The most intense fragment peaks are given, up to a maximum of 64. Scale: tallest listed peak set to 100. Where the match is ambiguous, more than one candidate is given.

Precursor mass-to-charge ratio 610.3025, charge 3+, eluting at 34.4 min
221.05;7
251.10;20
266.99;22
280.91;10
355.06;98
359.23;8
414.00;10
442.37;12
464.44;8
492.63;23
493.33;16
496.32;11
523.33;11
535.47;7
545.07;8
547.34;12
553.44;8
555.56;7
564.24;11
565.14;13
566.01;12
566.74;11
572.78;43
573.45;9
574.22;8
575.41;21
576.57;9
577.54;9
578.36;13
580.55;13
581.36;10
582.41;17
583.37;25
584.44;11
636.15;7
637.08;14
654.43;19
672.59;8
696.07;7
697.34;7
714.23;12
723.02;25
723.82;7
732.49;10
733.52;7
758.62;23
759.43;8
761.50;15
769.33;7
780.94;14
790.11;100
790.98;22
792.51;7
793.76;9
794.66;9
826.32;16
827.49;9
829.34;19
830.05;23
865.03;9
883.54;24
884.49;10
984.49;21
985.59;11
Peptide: LHGSYSSITGGDASHALR
ID confidence: almost certain
Competing matches: none
Elemental formula: C77H121N25O27 | Monoisotopic mass: 1827.8864 Da | Precursor mass error: -0.4 ppm | Matched intensity: 37% | Bonds covered: 12 of 17 | Residues whose order the peaks leave open: S4-S7, A16-R18
Ions assigned: 359.23 y3 | 496.32 y4 | 583.37 y5 | 654.43 y6 | 769.33 y7 | 826.32 y8 | 883.54 y9 | 442.37 y9++ | 984.49 y10 | 761.50 y15++ | 790.11 y16++ | 572.78 y17+++ | 251.10 b2 | 732.49 b7 | 584.44 y5 isotope | 827.49 y8 isotope | 884.49 y9 isotope | 985.59 y10 isotope

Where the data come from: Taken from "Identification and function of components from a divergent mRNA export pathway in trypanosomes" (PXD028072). The sample was prepared from Trypanosoma cruzi Dm28c. Digested with trypsin. Data acquired on LTQ Orbitrap XL ETD. MS2 resolution: low (0.5 m/z tolerance).